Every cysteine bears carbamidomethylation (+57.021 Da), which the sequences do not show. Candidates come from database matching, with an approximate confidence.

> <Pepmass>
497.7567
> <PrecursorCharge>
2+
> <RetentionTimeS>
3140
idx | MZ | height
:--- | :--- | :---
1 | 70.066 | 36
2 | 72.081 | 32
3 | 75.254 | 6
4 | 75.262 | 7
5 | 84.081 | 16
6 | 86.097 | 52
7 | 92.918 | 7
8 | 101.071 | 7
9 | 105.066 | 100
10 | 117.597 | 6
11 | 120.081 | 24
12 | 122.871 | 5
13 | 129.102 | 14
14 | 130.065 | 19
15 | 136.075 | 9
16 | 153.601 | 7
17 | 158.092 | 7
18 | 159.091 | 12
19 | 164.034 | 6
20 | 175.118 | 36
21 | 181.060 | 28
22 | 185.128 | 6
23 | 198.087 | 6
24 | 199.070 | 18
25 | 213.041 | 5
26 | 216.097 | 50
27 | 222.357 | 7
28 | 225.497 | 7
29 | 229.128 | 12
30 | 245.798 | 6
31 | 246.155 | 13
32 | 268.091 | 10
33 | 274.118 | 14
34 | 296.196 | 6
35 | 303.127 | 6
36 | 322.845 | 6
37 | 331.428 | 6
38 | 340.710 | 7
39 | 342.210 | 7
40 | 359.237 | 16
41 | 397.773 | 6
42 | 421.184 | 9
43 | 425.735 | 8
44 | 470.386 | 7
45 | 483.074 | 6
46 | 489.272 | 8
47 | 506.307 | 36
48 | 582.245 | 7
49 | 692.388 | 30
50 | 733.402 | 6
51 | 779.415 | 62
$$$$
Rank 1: SQSWFLAR (high, 99%)
PTMs: none; Calculated mass: 993.5032 Da; Error: -4.4 ppm; Share of listed intensity explained: 51%; Protein match: Squalene--hopene cyclase (shc, A0A0K2G895); Protein's organism: Nitrospira moscoviensis; Precursor neutral mass: 993.499 Da
Fragment annotation: 175.118 = y1+, 246.155 = y2+, 359.237 = y3+, 506.307 = y4+, 692.388 = y5+, 779.415 = y6+, 216.097 = b2+, 303.127 = b3+, 158.092 = y1-NH3+, 229.128 = y2-NH3+, 342.210 = y3-NH3+, 198.087 = b2-H2O+, 199.070 = b2-NH3+, 185.128 = int(LA), 274.118 = int(SW), 421.184 = int(SWF), 86.097 = imm L/I, 101.071 = imm Q, 120.081 = imm F, 159.091 = imm W

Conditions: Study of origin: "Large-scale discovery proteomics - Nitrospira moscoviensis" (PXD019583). Organism(s): Nitrospira moscoviensis. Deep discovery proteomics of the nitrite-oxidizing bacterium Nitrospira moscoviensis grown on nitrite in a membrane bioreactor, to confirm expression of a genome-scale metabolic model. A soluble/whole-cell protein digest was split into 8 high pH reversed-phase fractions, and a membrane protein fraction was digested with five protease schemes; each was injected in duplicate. Peptides were generated by digestion with trypsin. Spectra were acquired on Q Exactive.